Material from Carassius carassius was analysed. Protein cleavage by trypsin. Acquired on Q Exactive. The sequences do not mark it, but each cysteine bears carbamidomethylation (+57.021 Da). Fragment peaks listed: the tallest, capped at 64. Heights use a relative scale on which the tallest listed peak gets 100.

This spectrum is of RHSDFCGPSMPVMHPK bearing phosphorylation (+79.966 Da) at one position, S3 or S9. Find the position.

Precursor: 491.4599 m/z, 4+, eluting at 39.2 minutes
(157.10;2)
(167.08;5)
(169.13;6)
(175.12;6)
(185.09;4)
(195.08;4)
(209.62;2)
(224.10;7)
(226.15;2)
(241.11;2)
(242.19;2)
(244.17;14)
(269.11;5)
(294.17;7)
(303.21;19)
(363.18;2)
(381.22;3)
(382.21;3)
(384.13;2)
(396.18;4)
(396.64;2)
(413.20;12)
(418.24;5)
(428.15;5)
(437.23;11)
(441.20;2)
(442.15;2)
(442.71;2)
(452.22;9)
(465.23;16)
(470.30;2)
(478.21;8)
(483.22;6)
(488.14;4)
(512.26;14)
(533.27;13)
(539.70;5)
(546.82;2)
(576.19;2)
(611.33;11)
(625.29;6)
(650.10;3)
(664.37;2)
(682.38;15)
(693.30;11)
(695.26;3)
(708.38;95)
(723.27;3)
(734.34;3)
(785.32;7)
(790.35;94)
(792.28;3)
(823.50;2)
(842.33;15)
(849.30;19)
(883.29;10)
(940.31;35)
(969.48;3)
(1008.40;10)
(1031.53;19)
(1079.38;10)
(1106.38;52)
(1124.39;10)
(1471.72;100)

b5 at 723.27, b6 at 883.29 and b7 at 940.31 can be matched with the modification on S3, but not with it on S9. The modification is placed on S3, which gives RHS[Phospho]DFCGPSMPVMHPK.

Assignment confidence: 99%
Ions assigned:
y2-H2O: 226.15
y2: 244.17
b2: 294.17
b3-H3PO4: 363.18
y3: 381.22
b6++: 442.15
int(PVMH): 465.23
b4-H3PO4: 478.21
y4: 512.26
b4: 576.19
y5: 611.33
b5-H3PO4: 625.29
y6: 708.38
b5: 723.27
b6-H3PO4: 785.32
b7-H3PO4: 842.33
b6: 883.29
b7: 940.31
b9-H2O: 1106.38
b9: 1124.39